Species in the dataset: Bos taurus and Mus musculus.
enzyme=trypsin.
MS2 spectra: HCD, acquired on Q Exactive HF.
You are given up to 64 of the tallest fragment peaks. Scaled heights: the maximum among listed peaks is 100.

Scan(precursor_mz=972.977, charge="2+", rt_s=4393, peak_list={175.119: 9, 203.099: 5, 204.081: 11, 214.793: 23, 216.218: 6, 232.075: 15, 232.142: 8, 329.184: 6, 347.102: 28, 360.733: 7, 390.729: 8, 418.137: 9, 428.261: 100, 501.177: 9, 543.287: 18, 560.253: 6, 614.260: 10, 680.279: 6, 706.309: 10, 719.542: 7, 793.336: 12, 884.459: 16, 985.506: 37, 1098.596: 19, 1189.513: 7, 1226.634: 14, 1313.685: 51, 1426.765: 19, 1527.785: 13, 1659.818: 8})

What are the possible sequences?
C[+57.0215]ADATLSQITNNIDPVGR
Assignment confidence: 99%

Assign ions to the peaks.
y1 = 175.12, a2 = 204.08, b2 = 232.08, y2 = 232.14, internal LSQ = 329.18, b3 = 347.10, b4 = 418.14, y4 = 428.26, b5-H2O = 501.18, y5 = 543.29, b6-H2O = 614.26, y8 = 884.46, y9 = 985.51, y10 = 1098.60, y11 = 1226.63, y12 = 1313.69, y13 = 1426.77

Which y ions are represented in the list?
y1, y2, y4, y5, y8, y9, y10, y11, y12 and y13.